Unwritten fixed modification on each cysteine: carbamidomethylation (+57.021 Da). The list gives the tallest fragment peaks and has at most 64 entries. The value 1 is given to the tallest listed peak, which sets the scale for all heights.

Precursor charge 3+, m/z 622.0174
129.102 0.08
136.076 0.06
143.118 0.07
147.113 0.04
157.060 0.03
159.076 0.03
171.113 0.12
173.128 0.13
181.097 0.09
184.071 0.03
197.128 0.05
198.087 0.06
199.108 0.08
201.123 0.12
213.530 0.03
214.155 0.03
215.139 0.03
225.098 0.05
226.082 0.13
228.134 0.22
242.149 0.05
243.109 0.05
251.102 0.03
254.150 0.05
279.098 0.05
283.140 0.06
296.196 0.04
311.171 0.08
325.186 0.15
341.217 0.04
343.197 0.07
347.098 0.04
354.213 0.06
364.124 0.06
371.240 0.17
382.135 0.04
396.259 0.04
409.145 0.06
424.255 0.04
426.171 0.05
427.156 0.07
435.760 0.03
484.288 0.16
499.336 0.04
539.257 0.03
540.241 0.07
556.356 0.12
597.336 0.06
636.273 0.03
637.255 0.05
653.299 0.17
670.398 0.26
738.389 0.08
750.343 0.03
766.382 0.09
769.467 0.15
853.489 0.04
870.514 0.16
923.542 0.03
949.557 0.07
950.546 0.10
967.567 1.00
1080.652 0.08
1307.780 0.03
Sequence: QNSNLGGIIPTVNGKPVR
Assignment confidence: very high, 99%
Elemental formula: C80H138N26O25; Precursor mass error: -1.2 ppm; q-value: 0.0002; Specificity: one end was not made by the enzyme
Fragment ions: 371.240 y3; 499.336 y4; 556.356 y5; 670.398 y6; 769.467 y7; 870.514 y8; 435.760 y8²⁺; 967.567 y9; 484.288 y9²⁺; 1080.652 y10; 1307.780 y13; 243.109 b2; 354.213 y3-NH3; 853.489 y8-NH3; 949.557 y9-H2O; 950.546 y9-NH3; 225.098 b2-H2O; 226.082 b2-NH3; 426.171 b4-H2O; 427.156 b4-NH3; 539.257 b5-H2O; 540.241 b5-NH3; 653.299 b7-H2O; 766.382 b8-H2O; 143.118 internal LG-CO; 171.113 internal LG; 173.128 internal TV-CO; 181.097 internal PT-H2O; 197.128 internal PV; 199.108 internal PT; 201.123 internal TV; 228.134 internal NL; 341.217 internal LGGI; 597.336 internal PTVNGK

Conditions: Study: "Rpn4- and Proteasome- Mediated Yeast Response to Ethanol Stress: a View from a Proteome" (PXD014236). The sample is from Saccharomyces cerevisiae. Experimental condition: medium: YPD. Enzyme used for proteolysis: trypsin. The measurements were made on Q Exactive HF.